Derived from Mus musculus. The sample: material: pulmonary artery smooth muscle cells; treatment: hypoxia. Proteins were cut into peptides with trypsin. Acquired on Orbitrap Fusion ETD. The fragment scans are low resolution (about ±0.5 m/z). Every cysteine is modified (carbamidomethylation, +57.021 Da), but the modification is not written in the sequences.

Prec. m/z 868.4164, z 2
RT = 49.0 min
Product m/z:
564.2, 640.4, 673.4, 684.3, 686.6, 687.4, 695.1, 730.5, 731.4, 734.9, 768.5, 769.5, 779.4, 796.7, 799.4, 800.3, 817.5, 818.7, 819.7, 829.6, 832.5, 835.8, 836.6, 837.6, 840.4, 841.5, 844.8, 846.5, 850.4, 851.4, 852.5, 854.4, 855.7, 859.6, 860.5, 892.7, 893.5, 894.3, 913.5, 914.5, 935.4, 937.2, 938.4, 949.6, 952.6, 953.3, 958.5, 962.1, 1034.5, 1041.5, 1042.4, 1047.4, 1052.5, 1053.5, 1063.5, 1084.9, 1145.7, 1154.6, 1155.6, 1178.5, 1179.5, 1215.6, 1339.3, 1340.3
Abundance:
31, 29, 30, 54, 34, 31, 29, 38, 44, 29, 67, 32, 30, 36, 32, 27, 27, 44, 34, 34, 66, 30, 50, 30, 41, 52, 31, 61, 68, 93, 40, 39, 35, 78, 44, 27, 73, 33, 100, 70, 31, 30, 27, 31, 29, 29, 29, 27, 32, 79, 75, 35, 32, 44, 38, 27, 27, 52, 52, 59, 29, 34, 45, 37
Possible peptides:
* SLYSMIKNDTSGEYK	99%
Molecular formula: C75H118N18O27S; Precursor error: +2.8 ppm; Intensity explained: 23%; Neutral mass: 1734.818 Da; Order not fixed by the main ion series: S1-L2, Y3-M5, T10-K15
Peak labels:
684.3	y6
799.4	y7
913.5	y8
1041.5	y9
1154.6	y10
768.5	y13++
695.1	b6
1052.5	b9
564.2	b5-H2O
859.6	parent-H2O++
914.5	y8 isotope